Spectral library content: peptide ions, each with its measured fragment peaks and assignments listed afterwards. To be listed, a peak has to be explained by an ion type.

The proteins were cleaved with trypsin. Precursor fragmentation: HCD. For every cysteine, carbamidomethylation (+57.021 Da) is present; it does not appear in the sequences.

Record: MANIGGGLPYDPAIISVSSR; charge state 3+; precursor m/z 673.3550
m=141.103 i=12 "int PA-CO"
m=169.097 i=27 "int PA"
m=175.090 i=7 "a2"
m=175.119 i=10 "y1"
m=183.113 i=9 "int IS-H2O"
m=201.124 i=30 "int IS"
m=203.085 i=7 "b2"
m=233.129 i=16 "int PY-CO"
m=261.124 i=8 "int PY"
m=262.151 i=6 "y2"
m=282.182 i=15 "int PAI"
m=284.124 i=10 "int DPA"
m=285.156 i=6 "int NIG"
m=317.128 i=31 "b3"
m=332.156 i=8 "y3-NH3"
m=349.184 i=14 "y3"
m=376.150 i=60 "int PYD"
m=448.252 i=18 "y4"
m=465.275 i=14 "y9²⁺"
m=535.284 i=86 "y5"
m=544.244 i=8 "int PYDPA"
m=584.250 i=12 "b7-NH3"
m=601.277 i=7 "b7"
m=630.355 i=5 "y6-H2O"
m=648.368 i=100 "y6"
m=686.366 i=7 "a8"
m=697.335 i=22 "b8-NH3"
m=714.361 i=19 "b8"
m=761.453 i=48 "y7"
m=832.493 i=20 "y8"
m=929.545 i=73 "y9"
m=1044.570 i=15 "y10"
m=1089.510 i=10 "b11"
m=1207.634 i=6 "y11"
m=1257.596 i=6 "b13"
m=1304.683 i=11 "y12"
Reliability: 0.99

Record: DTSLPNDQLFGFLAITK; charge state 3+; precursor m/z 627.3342
m=130.087 i=8 "y1-NH3"
m=147.113 i=14 "y1"
m=177.103 i=12 "int FG-CO"
m=184.108 i=7 "int PN-CO"
m=185.128 i=6 "int LA"
m=189.087 i=46 "a2"
m=199.072 i=36 "b2-H2O"
m=205.098 i=16 "int FG"
m=212.103 i=34 "int PN"
m=217.082 i=29 "b2"
m=230.151 i=10 "y2-H2O"
m=233.166 i=12 "int LF-CO"
m=244.093 i=9 "int DQ"
m=248.161 i=50 "y2"
m=261.161 i=9 "int LF"
m=286.104 i=89 "b3-H2O"
m=304.114 i=19 "b3"
m=318.182 i=34 "int LFG"
m=327.130 i=70 "int PND"
m=332.197 i=9 "int FLA"
m=352.166 i=14 "int FGF"
m=358.136 i=9 "int NDQ"
m=361.247 i=27 "y3"
m=389.219 i=41 "int QLF"
m=399.188 i=23 "b4-H2O"
m=417.195 i=6 "b4"
m=432.283 i=37 "y4"
m=455.189 i=66 "int PNDQ"
m=545.366 i=26 "y5"
m=568.275 i=27 "int PNDQL"
m=692.436 i=24 "y6"
m=732.399 i=18 "y13²⁺"
m=749.456 i=100 "y7"
m=853.368 i=11 "b8-H2O"
m=854.357 i=8 "b8-NH3"
m=871.373 i=7 "b8"
m=896.525 i=82 "y8"
m=1009.608 i=20 "y9"
m=1252.698 i=8 "y11"
Reliability: 0.99

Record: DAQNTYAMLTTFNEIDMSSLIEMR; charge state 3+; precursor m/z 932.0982
m=201.124 i=17 "int SL"
m=216.098 i=16 "int NT"
m=243.110 i=15 "int QN"
m=244.093 i=22 "int NE"
m=262.120 i=12 "int FN"
m=306.159 i=26 "y2"
m=315.130 i=18 "b3"
m=435.206 i=34 "y3"
m=548.289 i=24 "y4"
m=661.375 i=23 "y5"
m=748.406 i=24 "y6"
m=835.439 i=50 "y7"
m=878.335 i=23 "b8-NH3"
m=966.472 i=27 "y8"
m=991.429 i=20 "b9-NH3"
m=1081.500 i=100 "y9"
m=1194.583 i=49 "y10"
m=1323.634 i=29 "y11"
m=1437.677 i=37 "y12"
Reliability: 0.99

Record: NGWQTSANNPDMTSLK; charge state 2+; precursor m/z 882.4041
m=129.102 i=10 "y1-H2O"
m=147.113 i=19 "y1"
m=159.092 i=100 "Imm-W"
m=172.071 i=11 "b2"
m=213.086 i=13 "int PD"
m=244.110 i=11 "int GW"
m=315.144 i=16 "int WQ"
m=330.158 i=12 "a3"
m=341.123 i=21 "b3-NH3"
m=347.230 i=16 "y3"
m=358.151 i=72 "b3"
m=448.279 i=22 "y4"
m=486.214 i=15 "b4"
m=791.387 i=61 "y7"
m=1019.497 i=21 "y9"
m=1090.540 i=33 "y10"
m=1177.555 i=30 "y11"
m=1278.604 i=56 "y12"
m=1406.652 i=19 "y13"
Reliability: 0.99